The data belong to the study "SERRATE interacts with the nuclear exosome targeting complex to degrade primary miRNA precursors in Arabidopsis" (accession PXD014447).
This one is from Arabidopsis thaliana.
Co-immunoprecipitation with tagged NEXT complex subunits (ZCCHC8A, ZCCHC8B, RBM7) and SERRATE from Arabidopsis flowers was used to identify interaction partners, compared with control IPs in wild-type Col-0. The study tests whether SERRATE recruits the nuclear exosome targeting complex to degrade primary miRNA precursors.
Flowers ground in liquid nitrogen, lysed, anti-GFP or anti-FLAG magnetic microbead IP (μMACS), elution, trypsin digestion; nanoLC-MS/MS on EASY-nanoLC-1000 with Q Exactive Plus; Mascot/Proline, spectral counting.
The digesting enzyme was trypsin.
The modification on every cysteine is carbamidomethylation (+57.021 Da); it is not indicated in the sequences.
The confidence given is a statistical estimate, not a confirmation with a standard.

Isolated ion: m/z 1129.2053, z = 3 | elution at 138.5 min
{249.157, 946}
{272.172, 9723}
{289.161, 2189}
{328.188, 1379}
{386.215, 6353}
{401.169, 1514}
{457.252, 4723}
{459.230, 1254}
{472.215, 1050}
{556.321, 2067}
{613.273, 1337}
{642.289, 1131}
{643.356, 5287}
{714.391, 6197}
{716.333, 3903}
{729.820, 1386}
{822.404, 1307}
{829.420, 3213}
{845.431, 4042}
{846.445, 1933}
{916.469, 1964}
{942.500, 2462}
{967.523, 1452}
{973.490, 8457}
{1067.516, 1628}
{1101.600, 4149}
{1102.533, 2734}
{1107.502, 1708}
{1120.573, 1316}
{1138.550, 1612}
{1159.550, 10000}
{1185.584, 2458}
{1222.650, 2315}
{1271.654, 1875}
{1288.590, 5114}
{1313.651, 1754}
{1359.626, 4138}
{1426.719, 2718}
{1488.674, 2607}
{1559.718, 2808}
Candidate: VVEMQEILDQQLAEEAAEAEGEGAMASVANPR
Confidence: 0.99
Chemical formula: C140H229N39O54S2 | Monoisotopic mass: 3384.5813 Da | Precursor mass error: +3.8 ppm | Backbone bonds with an ion: 23 of 31 | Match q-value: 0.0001 | Residues whose order the peaks leave open: V1-E3, Q5-E6, D9-Q10, A13-A16, P31-R32
Labelled peaks: {"y12+": 1159.55, "y2+": 272.17, "y10+": 973.49, "y3+": 386.22, "y7+": 714.39, "y6+": 643.36, "y13+": 1288.59, "y4+": 457.25, "y14+": 1359.63, "y8+": 845.43, "b6+": 716.33, "b7+": 829.42, "y16+": 1559.72, "y11+": 1102.53, "b12+": 1426.72, "y15+": 1488.67, "b8+": 942.50, "b10+": 1185.58, "y5+": 556.32, "y9+": 916.47, "b11+": 1313.65, "int(AEEA)": 401.17, "b3+": 328.19, "b4+": 459.23}